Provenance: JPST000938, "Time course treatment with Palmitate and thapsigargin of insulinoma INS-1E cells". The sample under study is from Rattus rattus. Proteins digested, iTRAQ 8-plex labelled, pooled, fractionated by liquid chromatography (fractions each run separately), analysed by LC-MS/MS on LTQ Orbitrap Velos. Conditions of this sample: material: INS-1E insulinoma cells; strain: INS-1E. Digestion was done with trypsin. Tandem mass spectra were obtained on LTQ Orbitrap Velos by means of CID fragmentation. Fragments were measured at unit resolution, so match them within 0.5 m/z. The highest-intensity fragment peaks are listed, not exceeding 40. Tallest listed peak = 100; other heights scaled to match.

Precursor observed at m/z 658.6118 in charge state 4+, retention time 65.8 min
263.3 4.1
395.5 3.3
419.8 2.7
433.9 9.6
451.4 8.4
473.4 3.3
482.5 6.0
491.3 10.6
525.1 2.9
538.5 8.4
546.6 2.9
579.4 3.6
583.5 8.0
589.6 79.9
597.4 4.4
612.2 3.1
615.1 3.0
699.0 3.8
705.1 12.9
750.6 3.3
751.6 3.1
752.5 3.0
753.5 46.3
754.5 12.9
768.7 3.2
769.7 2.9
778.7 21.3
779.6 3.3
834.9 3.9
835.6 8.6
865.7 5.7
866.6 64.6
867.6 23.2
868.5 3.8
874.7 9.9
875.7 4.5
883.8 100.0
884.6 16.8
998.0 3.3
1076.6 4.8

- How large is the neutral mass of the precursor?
  It comes to 2630.418 Da, via (m/z − 1.00728) × 4.

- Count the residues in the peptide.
  Length: 17 residues.

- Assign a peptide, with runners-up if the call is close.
  [iTRAQ8plex]-SVFDIPIFTEEFLNHSK[iTRAQ8plex]
Conf.: very strong

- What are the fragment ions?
  y1 (451.4), y2 (538.5), y4²⁺ (395.5), y9²⁺ (705.1), y10²⁺ (778.7), y12²⁺ (883.8), y12³⁺ (589.6), b2 (491.3), b4 (753.5), b5 (866.6), b5²⁺ (433.9), b7 (1076.6), b12²⁺ (865.7), y12-H2O²⁺ (874.7), b2-H2O (473.4), b4 iso1 (754.5), b5 iso1 (867.6)

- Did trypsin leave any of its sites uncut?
  Missed sites: 0.